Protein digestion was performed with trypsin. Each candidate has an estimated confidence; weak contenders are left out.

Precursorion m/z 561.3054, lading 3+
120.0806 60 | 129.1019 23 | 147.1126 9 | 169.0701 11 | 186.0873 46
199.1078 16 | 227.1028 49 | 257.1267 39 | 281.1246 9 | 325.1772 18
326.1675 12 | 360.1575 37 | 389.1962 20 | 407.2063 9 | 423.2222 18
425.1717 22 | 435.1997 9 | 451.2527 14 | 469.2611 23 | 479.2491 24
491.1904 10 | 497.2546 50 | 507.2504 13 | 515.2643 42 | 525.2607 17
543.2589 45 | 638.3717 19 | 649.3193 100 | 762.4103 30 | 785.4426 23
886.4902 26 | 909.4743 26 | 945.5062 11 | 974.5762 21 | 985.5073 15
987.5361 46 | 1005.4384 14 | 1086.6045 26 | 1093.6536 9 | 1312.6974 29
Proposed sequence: ANALPEVTTFLVNHR (99%)
Modified residues: none | Molecular formula: C75H120N22O22 | Explained intensity: 30% | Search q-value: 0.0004 | Measured neutral mass: 1680.894 Da
Assignments: 120.0806 is imm F; 186.0873 is b2; 257.1267 is b3; 638.3717 is y5; 785.4426 is y6; 886.4902 is y7; 987.5361 is y8; 1086.6045 is y9; 1312.6974 is y11